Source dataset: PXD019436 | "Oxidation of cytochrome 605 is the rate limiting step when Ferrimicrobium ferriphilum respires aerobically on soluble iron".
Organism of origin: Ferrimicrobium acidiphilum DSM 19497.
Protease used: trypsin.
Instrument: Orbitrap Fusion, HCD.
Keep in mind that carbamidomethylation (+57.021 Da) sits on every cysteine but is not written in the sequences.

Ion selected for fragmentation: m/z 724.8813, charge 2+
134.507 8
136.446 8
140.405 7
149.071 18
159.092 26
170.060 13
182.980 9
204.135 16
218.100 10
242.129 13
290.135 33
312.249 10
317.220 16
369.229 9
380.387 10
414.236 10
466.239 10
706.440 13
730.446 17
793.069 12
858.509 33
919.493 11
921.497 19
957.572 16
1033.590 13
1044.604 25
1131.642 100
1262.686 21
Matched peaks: 204.135: y2 +GK, 317.220: y3 +L, 730.446: y7, 858.509: y8 +Q, 957.572: y9 +V, 1044.604: y10 +S, 1131.642: y11 +S, 1262.686: y12 +M, 290.135: a2, 414.236: internal-AQTI, 159.092: imm W
Peptide: WMSSVQAQTILGK, probability 99%
Elemental formula: C64H105N17O19S
Theoretical neutral mass: 1447.7493 Da
Explained intensity: 62%
Bonds covered: 8 of 12
Species: Ferrimicrobium acidiphilum
Residues whose order the peaks leave open: A7-I10, G12-K13